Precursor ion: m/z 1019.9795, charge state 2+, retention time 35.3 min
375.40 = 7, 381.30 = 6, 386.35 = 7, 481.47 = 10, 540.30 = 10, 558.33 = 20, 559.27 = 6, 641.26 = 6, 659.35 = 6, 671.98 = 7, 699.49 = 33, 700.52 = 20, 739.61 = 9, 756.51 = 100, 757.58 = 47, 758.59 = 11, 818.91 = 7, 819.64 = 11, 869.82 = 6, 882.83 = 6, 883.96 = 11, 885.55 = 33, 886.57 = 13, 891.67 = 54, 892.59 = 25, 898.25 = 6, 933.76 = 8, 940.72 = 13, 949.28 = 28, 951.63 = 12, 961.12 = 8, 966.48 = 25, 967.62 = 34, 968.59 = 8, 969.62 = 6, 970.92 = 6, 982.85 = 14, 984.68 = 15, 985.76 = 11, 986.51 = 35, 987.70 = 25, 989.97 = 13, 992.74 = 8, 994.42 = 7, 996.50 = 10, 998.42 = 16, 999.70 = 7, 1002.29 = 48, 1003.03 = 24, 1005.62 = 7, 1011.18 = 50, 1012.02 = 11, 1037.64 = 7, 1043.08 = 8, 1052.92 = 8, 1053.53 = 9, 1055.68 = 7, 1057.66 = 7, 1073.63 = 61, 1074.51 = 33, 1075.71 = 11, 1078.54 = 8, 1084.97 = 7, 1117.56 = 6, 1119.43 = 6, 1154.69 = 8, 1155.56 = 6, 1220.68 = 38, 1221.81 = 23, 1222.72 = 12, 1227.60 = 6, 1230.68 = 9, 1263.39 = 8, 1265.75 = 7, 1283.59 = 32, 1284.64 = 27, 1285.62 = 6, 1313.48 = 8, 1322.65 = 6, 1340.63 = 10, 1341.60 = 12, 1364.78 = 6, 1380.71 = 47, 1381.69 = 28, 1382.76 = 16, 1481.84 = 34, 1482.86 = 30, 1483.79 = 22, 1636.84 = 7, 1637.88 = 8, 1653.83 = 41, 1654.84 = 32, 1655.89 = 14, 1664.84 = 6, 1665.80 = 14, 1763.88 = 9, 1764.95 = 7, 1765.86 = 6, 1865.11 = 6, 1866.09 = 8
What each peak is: 375.40 y3+ | 386.35 b4+ | 540.30 b5-H2O+ | 558.33 b5+ | 559.27 b5+ isotope | 641.26 b6-H2O+ | 659.35 b6+ | 699.49 y6+ | 756.51 y7+ | 757.58 y7+ isotope | 885.55 y8+ | 886.57 y8+ isotope | 891.67 y15++ | 966.48 b8+ | 984.68 y17++ | 986.51 y9+ | 987.70 y9+ isotope | 1011.18 p-H2O++ | 1053.53 b9+ | 1055.68 y10-H2O+ | 1073.63 y10+ | 1074.51 y10+ isotope | 1154.69 b10+ | 1155.56 b10+ isotope | 1220.68 y11+ | 1221.81 y11+ isotope | 1283.59 b11+ | 1284.64 b11+ isotope | 1322.65 b12-H2O+ | 1340.63 b12+ | 1380.71 y12+ | 1381.69 y12+ isotope | 1481.84 y13+ | 1482.86 y13+ isotope | 1653.83 y14+ | 1654.84 y14+ isotope | 1664.84 b15+ | 1763.88 b16+
Peptide call: AADKD[+57.0215]TC[+57.0215]FSTEGPNLVTR, probability 90%
Error: +0.9 ppm; Bond coverage: 13 of 17; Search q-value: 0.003; Order not shown by the fragments: A2-D3, P13-L15, T17-R18

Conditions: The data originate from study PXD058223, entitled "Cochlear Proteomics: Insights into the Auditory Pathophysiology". The sample material stems from Mus musculus. Cochleae lysed in 8 M urea, reduced with DTT, alkylated with iodoacetamide, trypsin digested, C18 desalted; nano-LC-MS/MS on an LTQ Orbitrap Velos, data-dependent acquisition, label-free quantification. Conditions of this sample: strain: BALB/c; material: cochlea. The protease here was trypsin. Spectra were recorded on LTQ Orbitrap Velos using CID fragmentation. Low-resolution MS/MS; allow 0.5 m/z on fragment masses.